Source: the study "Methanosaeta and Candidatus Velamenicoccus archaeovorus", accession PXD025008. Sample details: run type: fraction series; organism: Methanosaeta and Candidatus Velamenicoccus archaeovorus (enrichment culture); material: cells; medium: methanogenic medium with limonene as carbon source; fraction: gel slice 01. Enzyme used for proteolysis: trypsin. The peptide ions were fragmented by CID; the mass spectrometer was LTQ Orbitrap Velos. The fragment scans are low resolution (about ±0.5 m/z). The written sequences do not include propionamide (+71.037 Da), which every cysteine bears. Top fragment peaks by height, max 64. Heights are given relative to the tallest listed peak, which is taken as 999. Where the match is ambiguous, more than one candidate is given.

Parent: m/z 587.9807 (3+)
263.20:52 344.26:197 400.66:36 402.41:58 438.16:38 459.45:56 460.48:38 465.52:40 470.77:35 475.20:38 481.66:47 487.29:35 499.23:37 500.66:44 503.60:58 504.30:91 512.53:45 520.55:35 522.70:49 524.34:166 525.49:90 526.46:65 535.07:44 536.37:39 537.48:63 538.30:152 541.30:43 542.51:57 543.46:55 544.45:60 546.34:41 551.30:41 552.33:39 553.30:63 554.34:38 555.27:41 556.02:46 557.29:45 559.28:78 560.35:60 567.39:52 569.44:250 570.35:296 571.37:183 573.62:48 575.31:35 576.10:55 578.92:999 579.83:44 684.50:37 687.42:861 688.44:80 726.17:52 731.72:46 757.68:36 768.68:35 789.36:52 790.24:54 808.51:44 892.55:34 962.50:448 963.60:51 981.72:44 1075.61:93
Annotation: y3-NH3 or y6(2+) at 344.26, b5 at 504.30, b10(2+) at 538.30, y10-H2O(2+) at 570.35, y10(2+) at 578.92, y6 at 687.42, y6+i at 688.44, b9 at 962.50, b9+i at 963.60, b10 at 1075.61
Ranked matches:
- LAVGYTLDEIPNDITK - 0.90
Molecular formula: C79H128N18O27
Monoisotopic mass: 1760.9196 Da
Share of listed intensity explained: 52%
Bonds covered: 4 of 15
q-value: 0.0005
Observed mass: 1760.920 Da
Order not shown by the fragments: L1-Y5, L7-E9, P11-K16